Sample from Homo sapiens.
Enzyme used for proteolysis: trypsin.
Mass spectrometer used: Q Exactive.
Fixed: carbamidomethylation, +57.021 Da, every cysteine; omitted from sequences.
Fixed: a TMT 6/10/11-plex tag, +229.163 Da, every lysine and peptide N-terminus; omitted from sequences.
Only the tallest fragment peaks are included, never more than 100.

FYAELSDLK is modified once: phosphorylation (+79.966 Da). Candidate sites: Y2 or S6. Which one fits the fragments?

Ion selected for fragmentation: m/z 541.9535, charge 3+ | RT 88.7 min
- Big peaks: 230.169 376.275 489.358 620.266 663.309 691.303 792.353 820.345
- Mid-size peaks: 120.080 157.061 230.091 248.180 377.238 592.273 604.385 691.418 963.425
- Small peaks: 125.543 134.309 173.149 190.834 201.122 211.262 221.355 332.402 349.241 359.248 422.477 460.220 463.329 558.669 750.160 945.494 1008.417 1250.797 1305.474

The answer is Y2, corresponding to FY(ph)AELSDLK. A modification at Y2 accounts for b2 at 620.266, b3 at 691.303 and b4 at 820.345, whereas one at S6 does not.

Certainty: confident
Interpreted peaks: 120.080 F immonium, 201.122 int LS, 230.169 tag ion, 349.241 a1, 359.248 y1-NH3, 376.275 y1, 377.238 b1, 489.358 y2, 592.273 a2, 604.385 y3, 620.266 b2, 663.309 a3, 691.303 b3, 691.418 y4, 792.353 a4, 820.345 b4